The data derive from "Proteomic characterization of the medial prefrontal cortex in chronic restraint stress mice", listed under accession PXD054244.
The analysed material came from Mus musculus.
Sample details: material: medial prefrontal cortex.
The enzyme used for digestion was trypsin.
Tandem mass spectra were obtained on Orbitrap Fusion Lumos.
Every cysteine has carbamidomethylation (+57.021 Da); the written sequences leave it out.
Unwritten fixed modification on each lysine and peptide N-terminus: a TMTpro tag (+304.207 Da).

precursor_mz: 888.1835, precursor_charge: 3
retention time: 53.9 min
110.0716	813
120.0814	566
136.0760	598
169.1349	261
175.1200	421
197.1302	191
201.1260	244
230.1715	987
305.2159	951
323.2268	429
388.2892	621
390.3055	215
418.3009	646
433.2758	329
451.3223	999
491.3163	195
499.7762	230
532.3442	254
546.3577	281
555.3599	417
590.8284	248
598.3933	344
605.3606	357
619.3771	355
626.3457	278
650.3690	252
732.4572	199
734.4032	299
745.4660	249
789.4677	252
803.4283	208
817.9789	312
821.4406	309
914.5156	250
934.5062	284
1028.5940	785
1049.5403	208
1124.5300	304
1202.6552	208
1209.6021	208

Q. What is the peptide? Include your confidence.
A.
1. LNSIGSYYKPWFFK [firm]

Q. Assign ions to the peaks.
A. Imm-F at 120.0814; Imm-Y at 136.0760; internal-SI at 201.1260; tag ion at 305.2159; a1 at 390.3055; b1 at 418.3009; y1 at 451.3223; b2 at 532.3442; y2 at 598.3933; b3 at 619.3771; b4 at 732.4572; y3 at 745.4660; b9 2+ at 817.9789; y4-NH3 at 914.5156; y5 at 1028.5940; b8 at 1202.6552
Another precursor seems to contribute: SVNESLNNLFITEEDYQALR (3+, m/z 887.13): y1 at 175.1200; b2 at 491.3163; b3 at 605.3606; y5 at 650.3690; b4 at 734.4032; b5 at 821.4406; y9 at 1124.5300